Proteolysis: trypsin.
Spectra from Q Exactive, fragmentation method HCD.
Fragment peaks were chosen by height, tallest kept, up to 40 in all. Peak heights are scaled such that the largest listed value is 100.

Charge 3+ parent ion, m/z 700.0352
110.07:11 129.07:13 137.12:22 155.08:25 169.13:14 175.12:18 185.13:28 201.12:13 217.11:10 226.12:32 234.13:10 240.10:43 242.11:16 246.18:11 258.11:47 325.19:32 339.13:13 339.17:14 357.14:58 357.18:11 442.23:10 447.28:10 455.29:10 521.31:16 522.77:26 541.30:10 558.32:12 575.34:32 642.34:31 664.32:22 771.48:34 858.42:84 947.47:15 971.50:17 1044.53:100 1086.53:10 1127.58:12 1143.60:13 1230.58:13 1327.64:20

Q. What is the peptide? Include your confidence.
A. NK[+8.0142]PQVPVPGSDISETQVER[+10.0083] (very high)

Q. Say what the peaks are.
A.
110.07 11 ?
129.07 13 ?
137.12 22 ?
155.08 25 ?
169.13 14 ?
175.12 18 ?
185.13 28 y(1)
201.12 13 ?
217.11 10 ?
226.12 32 ?
234.13 10 b(2)-NH3
240.10 43 ?
242.11 16 int(PGS)
246.18 11 ?
258.11 47 ?
325.19 32 int(PQV)
339.13 13 ?
339.17 14 int(QVE-H2O)
357.14 58 int(PGSD)
357.18 11 int(QVE)
442.23 10 ?
447.28 10 ?
455.29 10 ?
521.31 16 int(PQVPV)
522.77 26 ?
541.30 10 y(4)
558.32 12 b(5)-NH3
575.34 32 b(5)
642.34 31 y(5)
664.32 22 y(12)^2
771.48 34 ?
858.42 84 y(7)
947.47 15 ?
971.50 17 y(8)
1044.53 100 ?
1086.53 10 y(9)
1127.58 12 b(11)
1143.60 13 ?
1230.58 13 y(11)
1327.64 20 y(12)

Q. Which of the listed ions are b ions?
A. b5 and b11.

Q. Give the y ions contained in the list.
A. y1, y4, y5, y7, y8, y9, y11 and y12.

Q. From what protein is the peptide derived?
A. PIN2/TERF1-interacting telomerase inhibitor 1 (PINX1, Q96BK5), residues 191 to 209.